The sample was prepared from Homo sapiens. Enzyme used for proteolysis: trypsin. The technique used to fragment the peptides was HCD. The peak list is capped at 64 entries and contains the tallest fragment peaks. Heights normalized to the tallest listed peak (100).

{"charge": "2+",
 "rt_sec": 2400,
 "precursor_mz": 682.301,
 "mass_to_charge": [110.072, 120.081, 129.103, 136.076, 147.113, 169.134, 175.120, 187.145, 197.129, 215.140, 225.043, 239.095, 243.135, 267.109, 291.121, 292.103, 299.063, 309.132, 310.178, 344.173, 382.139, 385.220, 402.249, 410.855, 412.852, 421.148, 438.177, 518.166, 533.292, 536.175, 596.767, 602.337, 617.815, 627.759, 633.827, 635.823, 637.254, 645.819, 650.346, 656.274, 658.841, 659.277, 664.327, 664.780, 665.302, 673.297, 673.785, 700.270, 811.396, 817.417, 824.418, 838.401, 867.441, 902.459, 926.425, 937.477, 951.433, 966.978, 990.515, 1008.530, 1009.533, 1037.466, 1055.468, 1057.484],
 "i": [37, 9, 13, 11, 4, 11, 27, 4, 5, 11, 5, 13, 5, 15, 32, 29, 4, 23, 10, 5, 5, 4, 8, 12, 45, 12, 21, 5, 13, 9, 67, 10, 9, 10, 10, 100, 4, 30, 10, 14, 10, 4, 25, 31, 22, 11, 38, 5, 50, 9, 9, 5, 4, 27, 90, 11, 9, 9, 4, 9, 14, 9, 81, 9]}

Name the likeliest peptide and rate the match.
1. GNHEDFMMNLR	99%

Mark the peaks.
imm(H) at 110.072 | imm(F) at 120.081 | y1 at 175.120 | int HE at 267.109 | b3-H2O at 291.121 | b3-NH3 at 292.103 | b3 at 309.132 | int HED at 382.139 | y3-NH3 at 385.220 | y3 at 402.249 | b4-NH3 at 421.148 | b4 at 438.177 | y4 at 533.292 | b5-NH3 at 536.175 | y9++ at 596.767 | y5 at 664.327 | precursor-H2O++ at 673.297 | precursor-NH3++ at 673.785 | b6 at 700.270 | y6 at 811.396 | y7 at 926.425 | y8-H2O at 1037.466 | y8 at 1055.468

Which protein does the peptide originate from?
Serine/threonine-protein phosphatase with EF-hands 1 (PPEF1, O14829), residues 232 to 242.

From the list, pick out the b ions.
b3, b4 and b6.